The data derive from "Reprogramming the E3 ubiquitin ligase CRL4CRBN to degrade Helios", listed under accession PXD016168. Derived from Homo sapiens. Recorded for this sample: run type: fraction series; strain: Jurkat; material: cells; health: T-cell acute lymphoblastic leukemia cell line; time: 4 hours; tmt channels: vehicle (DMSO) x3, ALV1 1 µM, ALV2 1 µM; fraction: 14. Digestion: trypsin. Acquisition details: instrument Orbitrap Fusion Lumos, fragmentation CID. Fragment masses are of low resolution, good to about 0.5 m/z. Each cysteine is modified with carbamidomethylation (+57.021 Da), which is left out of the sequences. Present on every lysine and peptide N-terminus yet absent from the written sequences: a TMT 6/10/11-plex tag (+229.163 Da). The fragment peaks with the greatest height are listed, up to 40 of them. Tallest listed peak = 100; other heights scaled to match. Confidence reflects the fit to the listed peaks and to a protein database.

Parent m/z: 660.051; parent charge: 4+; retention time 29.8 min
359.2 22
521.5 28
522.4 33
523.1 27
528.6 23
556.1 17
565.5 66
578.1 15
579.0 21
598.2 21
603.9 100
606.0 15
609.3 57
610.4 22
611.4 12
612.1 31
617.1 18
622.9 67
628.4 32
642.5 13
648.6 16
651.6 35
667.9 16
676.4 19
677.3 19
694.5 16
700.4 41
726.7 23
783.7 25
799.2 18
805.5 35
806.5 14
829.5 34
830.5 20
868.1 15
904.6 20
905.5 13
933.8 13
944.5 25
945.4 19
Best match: TTEDEVHICHNQDGYSYPSR
How sure: firm
Alternatives: none found
Modified residues: only the fixed ones | Formula: C108[13C]4H166N31[15N]O40S | From protein: Low-density lipoprotein receptor (LDLR, P01130) | Position in protein: 831-850 | Protein's organism: Homo sapiens | Residues the ladder does not order: T1-D4, C9-H10, P18-R20
Interpreted peaks:
y3 359.2
y4 522.4
y5 609.3
y7 829.5
y8 944.5
y13²⁺ 799.2
y14³⁺ 579.0
y15³⁺ 612.1
b4 676.4
b5 805.5
b6 904.6
b7²⁺ 521.5
b8²⁺ 578.1
b10²⁺ 726.7
b11²⁺ 783.7
b12³⁺ 565.5
b13³⁺ 603.9
b14²⁺ 933.8
b14³⁺ 622.9
y5 M+1 610.4
b5 M+1 806.5
y7 M+1 830.5
b6 M+1 905.5
y8 M+1 945.4